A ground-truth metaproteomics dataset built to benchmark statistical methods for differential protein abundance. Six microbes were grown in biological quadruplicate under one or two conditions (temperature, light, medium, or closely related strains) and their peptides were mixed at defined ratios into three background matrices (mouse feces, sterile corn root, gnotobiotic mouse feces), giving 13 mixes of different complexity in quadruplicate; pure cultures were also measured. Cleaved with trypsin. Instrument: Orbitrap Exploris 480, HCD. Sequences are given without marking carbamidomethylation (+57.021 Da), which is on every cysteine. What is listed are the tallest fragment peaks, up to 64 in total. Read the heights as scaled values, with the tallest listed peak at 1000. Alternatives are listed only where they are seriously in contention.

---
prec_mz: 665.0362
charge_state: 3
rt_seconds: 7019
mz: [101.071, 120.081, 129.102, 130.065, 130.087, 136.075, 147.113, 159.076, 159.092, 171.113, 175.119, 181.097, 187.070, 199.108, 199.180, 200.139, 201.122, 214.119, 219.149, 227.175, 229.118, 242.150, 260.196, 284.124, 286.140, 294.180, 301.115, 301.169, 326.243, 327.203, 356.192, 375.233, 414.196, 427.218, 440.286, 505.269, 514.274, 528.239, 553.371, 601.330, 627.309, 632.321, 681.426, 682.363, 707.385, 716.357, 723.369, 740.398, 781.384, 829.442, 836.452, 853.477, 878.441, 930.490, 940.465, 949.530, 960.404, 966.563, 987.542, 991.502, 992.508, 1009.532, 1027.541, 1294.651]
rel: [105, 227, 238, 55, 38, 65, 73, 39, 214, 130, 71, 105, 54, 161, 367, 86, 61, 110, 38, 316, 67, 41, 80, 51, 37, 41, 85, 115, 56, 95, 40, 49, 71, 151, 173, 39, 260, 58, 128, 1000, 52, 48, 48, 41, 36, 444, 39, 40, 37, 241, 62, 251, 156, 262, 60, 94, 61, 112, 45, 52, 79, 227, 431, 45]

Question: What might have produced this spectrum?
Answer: IIVNIQGDLPTIDPETVR (99%)

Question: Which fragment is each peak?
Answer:
101.071,imm(Q)
171.113,internal-PT-CO
175.119,y1
181.097,internal-PT-H2O
199.108,internal-PT
199.180,a2
201.122,internal-TV
214.119,internal-VN
227.175,b2
229.118,internal-DL
242.150,internal-IQ
286.140,internal-GDL
301.115,internal-QGD
301.169,y5++
326.243,b3
327.203,internal-IVN
356.192,internal-NIQ
375.233,y3
414.196,internal-IQGD
427.218,internal-DLPT
440.286,b4
505.269,y9-H2O++
514.274,y9++
553.371,b5
601.330,y5
681.426,b6
716.357,y6
829.442,y7
836.452,b8-NH3
853.477,b8
930.490,y8
949.530,b9-NH3
966.563,b9
1009.532,y9-H2O
1027.541,y9

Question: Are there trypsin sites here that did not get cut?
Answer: No missed cleavages.

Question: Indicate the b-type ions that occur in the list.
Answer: b2, b3, b4, b5, b6, b8 and b9.

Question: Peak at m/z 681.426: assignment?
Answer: The peak at m/z 681.426 comes from b6, that is, the first 6 residues (IIVNIQ), charge 1+.

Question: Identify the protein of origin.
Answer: 3-deoxy-manno-octulosonate cytidylyltransferase (kdsB, Q1MN23, Rhizobium johnstonii), residues 100 to 117; number of other genes with the same peptide: 1.